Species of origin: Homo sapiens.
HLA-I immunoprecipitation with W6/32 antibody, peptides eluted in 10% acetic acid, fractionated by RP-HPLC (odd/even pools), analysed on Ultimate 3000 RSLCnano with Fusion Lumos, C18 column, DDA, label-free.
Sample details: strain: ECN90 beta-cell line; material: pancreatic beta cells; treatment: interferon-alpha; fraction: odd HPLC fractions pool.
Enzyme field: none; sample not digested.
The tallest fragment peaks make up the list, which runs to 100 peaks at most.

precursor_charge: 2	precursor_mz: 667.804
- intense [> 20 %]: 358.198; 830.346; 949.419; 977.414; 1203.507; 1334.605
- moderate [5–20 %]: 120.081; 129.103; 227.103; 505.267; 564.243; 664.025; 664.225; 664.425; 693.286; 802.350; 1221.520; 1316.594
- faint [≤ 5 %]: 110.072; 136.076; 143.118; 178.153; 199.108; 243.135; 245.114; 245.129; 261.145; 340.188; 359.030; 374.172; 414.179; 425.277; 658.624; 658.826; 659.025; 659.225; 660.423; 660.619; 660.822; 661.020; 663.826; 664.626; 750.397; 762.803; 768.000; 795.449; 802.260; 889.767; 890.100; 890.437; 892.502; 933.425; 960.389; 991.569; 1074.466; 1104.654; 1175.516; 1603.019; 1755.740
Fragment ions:
261.15,y2 +EI
358.20,y3 +P
505.27,y4 +F
564.24,b4
693.29,b5 +E
830.35,b6 +H
977.41,b7 +F
1074.47,b8 +P
1203.51,b9 +E
243.14,y2-18
340.19,y3-18
960.39,b7-17
802.35,a6
949.42,a7
1175.52,a9
1334.61,precursor
199.11,internal PE-28
227.10,internal PE
245.13,internal FP
374.17,internal FPE
414.18,internal EHF
110.07,immonium H
120.08,immonium F
136.08,immonium Y
Suggested sequence: REYDEHFPEI
Probability: 0.99
Mods: none | Chemical formula: C60H83N15O20 | Calculated mass: 1333.5939 Da | Explained intensity: 78% | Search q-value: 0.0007 | From protein: Melanoma-associated antigen D4 (MAGED4, Q96JG8) | Taxon: Homo sapiens | Order taken from the database: R1-D4